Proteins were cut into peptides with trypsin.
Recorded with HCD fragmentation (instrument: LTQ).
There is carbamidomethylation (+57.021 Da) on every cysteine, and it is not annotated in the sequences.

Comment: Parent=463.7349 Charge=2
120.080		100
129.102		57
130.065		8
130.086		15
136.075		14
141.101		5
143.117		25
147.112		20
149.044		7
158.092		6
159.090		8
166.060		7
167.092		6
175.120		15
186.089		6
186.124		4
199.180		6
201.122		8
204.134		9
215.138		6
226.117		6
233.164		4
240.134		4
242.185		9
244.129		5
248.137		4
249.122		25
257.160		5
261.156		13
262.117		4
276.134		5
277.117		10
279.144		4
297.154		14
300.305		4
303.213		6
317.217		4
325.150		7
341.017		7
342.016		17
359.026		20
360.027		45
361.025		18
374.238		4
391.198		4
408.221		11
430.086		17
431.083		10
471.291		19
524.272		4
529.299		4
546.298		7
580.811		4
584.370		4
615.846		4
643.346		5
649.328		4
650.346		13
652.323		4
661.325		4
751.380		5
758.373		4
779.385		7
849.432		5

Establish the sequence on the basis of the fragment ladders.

The precursor m/z of 463.7349 at charge 2+ translates to a neutral mass of 925.455 Da.

From the C-terminus, the y series, with water plus one proton (19.018) as its origin:
y1 147.112: +128.094 = K
y2 261.156: +114.044 = N
y3 408.221: +147.065 = F
y5 650.346: +242.125 = a gap that fits E + L/I, or K + N (order open)
y6 779.385: +129.039 = E
Mass difference, last y ion to MH+: 147.08 = F

Reading, N- to C-terminus: FE<242.125>FNK (unresolved stretches are given as masses).

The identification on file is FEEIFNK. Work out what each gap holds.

242.125 = EI (calculated 242.127)
Total: 925.455 Da calculated, 925.455 Da from the precursor.

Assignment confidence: 98%
Peak assignments: 120.080 [immonium F]; 129.102 [y1-H2O]; 130.086 [y1-NH3]; 147.112 [y1]; 244.129 [y2-NH3]; 249.122 [a2]; 261.156 [y2]; 277.117 [b2]; 391.198 [y3-NH3]; 408.221 [y3]; 650.346 [y5]; 779.385 [y6]